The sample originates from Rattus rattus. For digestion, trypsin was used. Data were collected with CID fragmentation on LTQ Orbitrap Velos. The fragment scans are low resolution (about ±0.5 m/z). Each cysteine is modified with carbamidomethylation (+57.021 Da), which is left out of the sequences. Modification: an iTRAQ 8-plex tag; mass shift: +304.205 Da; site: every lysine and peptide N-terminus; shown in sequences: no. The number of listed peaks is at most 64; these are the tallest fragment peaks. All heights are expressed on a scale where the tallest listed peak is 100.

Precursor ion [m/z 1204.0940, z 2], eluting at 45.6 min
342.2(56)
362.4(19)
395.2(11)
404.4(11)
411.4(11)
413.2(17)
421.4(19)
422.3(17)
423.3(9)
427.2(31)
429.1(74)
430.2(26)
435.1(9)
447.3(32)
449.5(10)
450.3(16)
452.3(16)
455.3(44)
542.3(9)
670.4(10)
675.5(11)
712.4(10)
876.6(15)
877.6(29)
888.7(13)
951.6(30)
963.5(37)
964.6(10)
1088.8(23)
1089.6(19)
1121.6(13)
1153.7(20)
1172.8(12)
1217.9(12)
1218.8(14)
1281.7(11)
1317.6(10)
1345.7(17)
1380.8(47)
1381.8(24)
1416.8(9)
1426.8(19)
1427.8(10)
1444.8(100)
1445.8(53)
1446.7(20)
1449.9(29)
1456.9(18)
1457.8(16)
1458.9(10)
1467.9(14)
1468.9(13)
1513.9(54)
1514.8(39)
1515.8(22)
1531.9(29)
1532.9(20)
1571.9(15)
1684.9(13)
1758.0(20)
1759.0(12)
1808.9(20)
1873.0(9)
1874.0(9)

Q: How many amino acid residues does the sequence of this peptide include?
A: It has 19 residues.

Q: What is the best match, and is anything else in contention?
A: GLTM[Oxidation]LDHEQVSPEDLGAQF (prob. 99%)

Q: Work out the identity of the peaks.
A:
* 362.4 = b1
* 404.4 = y4-H2O
* 422.3 = y4
* 447.3 = a2
* 876.6 = y8
* 951.6 = b6
* 963.5 = y9
* 964.6 = y9 M+1
* 1088.8 = b7
* 1089.6 = b7 M+1
* 1121.6 = b18 2+
* 1345.7 = b9
* 1416.8 = a10
* 1426.8 = b10-H2O
* 1444.8 = b10
* 1445.8 = b10 M+1
* 1456.9 = y13
* 1457.8 = y13 M+1
* 1513.9 = b11-H2O
* 1514.8 = b11-H2O M+1
* 1531.9 = b11
* 1532.9 = b11 M+1
* 1571.9 = y14
* 1684.9 = y15
* 1758.0 = b13
* 1759.0 = b13 M+1
* 1873.0 = b14
* 1874.0 = b14 M+1